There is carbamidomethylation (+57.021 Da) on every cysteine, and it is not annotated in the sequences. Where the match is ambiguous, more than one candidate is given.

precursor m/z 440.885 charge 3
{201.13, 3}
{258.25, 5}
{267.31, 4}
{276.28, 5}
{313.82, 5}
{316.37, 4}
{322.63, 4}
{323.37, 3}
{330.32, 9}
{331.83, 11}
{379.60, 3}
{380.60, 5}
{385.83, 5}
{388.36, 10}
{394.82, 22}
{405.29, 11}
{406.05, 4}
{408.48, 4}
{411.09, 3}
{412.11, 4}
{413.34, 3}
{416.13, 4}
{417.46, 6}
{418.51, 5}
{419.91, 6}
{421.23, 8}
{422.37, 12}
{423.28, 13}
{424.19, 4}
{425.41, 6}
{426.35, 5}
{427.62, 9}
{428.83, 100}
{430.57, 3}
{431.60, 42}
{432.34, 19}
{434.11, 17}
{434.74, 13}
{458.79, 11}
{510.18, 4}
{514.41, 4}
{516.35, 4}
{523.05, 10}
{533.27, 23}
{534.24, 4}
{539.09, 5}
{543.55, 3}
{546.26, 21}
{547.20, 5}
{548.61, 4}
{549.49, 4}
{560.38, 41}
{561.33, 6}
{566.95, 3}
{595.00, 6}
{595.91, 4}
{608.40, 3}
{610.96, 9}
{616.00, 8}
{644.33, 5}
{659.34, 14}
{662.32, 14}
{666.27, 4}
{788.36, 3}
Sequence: DKSSGAIEQETR
Confidence: 0.99
PTMs: none; Molecular formula: C52H89N17O23; Calculated mass: 1319.6317 Da; Share of listed intensity explained: 26%; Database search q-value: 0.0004; Measured neutral mass: 1319.633 Da; Stretches of unproven order: D1-A6, E10-R12
Peak annotations:
b7(2+) 330.32
y5(2+) 331.83
y6(2+) 388.36
b8(2+) 394.82
y3 405.29
b9(2+) 458.79
y4 533.27
y4 13C 534.24
b6 546.26
b6 13C 547.20
y5-H2O 644.33
b7 659.34
y5 662.32
b8 788.36

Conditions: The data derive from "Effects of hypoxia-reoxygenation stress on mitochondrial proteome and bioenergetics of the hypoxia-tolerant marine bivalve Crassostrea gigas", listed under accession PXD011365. The biological material was derived from Magallana gigas. The enzyme used for digestion was trypsin. Peptide fragmentation: CID. Fragments were measured at unit resolution, so match them within 0.5 m/z.